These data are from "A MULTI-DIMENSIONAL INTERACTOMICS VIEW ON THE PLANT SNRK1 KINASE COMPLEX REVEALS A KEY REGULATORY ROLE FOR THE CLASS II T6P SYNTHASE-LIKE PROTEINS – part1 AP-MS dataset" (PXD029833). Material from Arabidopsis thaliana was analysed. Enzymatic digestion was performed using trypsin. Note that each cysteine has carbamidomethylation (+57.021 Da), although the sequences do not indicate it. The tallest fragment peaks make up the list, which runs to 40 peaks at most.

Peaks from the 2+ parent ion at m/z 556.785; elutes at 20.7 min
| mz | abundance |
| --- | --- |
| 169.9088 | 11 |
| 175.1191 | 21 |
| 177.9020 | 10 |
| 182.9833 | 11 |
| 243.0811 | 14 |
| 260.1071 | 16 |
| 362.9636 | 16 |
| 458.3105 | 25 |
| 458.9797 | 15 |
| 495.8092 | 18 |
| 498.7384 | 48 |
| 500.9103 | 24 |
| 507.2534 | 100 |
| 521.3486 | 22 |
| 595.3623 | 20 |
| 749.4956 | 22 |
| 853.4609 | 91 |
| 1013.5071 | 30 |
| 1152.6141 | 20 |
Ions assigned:
175.1191 y1 +R
458.3105 y4 +GLI
595.3623 y5 +H
853.4609 y8 +GNS
1013.5071 y9 +C
507.2534 y9^2
260.1071 b2 +VC
498.7384 y9-17^2
Candidates:
1) VCGNSHGLIR - 99%
Chemical formula: C45H77N17O14S
Calculated monoisotopic mass: 1111.5557 Da
Matched intensity: 66%
Bond coverage: 5 of 9
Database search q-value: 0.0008
Measured neutral mass: 1111.555 Da